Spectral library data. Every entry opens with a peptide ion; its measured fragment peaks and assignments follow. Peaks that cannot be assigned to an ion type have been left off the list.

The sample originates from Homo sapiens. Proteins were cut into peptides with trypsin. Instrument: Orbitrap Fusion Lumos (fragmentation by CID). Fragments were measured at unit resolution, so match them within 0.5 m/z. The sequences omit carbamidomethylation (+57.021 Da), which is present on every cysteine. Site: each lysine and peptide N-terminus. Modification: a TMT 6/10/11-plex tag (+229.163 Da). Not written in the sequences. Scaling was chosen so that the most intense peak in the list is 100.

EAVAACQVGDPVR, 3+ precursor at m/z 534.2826
175.16, 3.8 y1
331.23, 5.1 a1
336.23, 23.5 b5++
359.24, 14.9 b1
371.30, 31.8 y3
385.71, 6.5 y7++
416.32, 38.1 b6++
430.28, 5.3 b2
465.82, 9.7 y8++
480.34, 60.3 b7++
486.32, 18.5 y4
501.38, 13.3 a3 or y9++
520.93, 12.7 b8-H2O++
529.47, 10.7 b3
543.37, 100.0 y5
544.36, 7.3 y5 13C
558.23, 22.2 b9++
600.48, 23.8 b4
615.89, 7.3 b10++
642.43, 25.2 y6
664.42, 3.8 b11++
671.49, 38.5 b5
713.99, 11.3 b12++
770.48, 10.9 y7
831.54, 11.8 b6
959.58, 17.7 b7
Confidence: high

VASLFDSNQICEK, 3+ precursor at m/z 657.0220
333.24, 8.9 y3++
376.30, 33.0 y1
389.83, 9.3 y4++
453.81, 5.0 y5++
475.41, 17.1 b7++
505.40, 30.9 y2
506.38, 9.1 y2 13C
523.48, 9.4 b8-H2O++
532.47, 6.9 b8++
587.62, 16.9 b9-H2O++
596.46, 100.0 b9++
600.51, 11.1 b4
665.43, 82.7 y3
666.34, 7.9 y3 13C
732.97, 30.8 b11++
747.59, 11.4 b5
778.49, 22.9 y4
797.63, 15.2 b12++
862.52, 9.9 b6
906.65, 3.2 y5
949.57, 5.6 b7
1063.60, 5.4 b8
1191.72, 16.2 b9
1304.83, 6.5 b10
Confidence: high